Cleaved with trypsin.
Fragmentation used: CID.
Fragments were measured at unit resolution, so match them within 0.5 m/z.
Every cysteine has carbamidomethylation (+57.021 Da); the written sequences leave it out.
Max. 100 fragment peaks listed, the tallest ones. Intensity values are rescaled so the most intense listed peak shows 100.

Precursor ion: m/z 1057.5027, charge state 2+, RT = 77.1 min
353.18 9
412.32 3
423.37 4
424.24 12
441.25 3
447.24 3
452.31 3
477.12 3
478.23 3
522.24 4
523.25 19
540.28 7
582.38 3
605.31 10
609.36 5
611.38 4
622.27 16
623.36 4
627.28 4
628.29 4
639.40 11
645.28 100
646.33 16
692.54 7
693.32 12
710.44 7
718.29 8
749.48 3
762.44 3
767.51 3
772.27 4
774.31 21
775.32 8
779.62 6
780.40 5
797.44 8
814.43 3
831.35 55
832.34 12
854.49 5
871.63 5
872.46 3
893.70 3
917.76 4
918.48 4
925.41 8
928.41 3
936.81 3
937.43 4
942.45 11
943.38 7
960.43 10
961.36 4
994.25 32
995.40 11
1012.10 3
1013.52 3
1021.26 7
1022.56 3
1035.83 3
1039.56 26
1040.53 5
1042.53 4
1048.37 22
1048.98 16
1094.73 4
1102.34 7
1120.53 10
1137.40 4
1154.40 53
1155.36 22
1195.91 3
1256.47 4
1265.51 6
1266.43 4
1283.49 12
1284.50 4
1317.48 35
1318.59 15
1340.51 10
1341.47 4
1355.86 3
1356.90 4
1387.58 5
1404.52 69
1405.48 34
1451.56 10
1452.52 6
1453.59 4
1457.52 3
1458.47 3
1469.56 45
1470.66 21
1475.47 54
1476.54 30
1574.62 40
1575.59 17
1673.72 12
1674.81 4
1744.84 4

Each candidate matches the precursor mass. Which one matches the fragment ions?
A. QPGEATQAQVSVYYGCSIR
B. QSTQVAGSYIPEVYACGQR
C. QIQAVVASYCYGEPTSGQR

Answer: C, QIQAVVASYCYGEPTSGQR.

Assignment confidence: almost certain, 99%
Fragment matches: [(353.18, "b3-17"), (424.24, "b4-17"), (441.25, "b4"), (447.24, "y4"), (522.24, "b5-18"), (523.25, "b5-17"), (540.28, "b5"), (611.38, "a6"), (622.27, "b6-17"), (623.36, "b6-17 isotope"), (627.28, "y6-18"), (628.29, "y6-17"), (639.40, "b6"), (645.28, "y6"), (646.33, "y6 isotope"), (693.32, "b7-17"), (710.44, "b7"), (774.31, "y7"), (775.32, "y7 isotope"), (797.44, "b8"), (831.35, "y8"), (832.34, "y8 isotope"), (942.45, "b9-18"), (960.43, "b9"), (961.36, "b9 isotope"), (994.25, "y9"), (995.40, "y9 isotope"), (1048.37, "precursor-18^2+"), (1120.53, "b10"), (1137.40, "y10-17"), (1154.40, "y10"), (1155.36, "y10 isotope"), (1265.51, "b11-18"), (1283.49, "b11"), (1284.50, "b11 isotope"), (1317.48, "y11"), (1318.59, "y11 isotope"), (1340.51, "b12"), (1341.47, "b12 isotope"), (1387.58, "y12-17"), (1404.52, "y12"), (1405.48, "y12 isotope"), (1451.56, "b13-18"), (1457.52, "y13-18"), (1469.56, "b13"), (1470.66, "b13 isotope"), (1475.47, "y13"), (1476.54, "y13 isotope"), (1574.62, "y14"), (1575.59, "y14 isotope"), (1673.72, "y15"), (1674.81, "y15 isotope"), (1744.84, "y16")]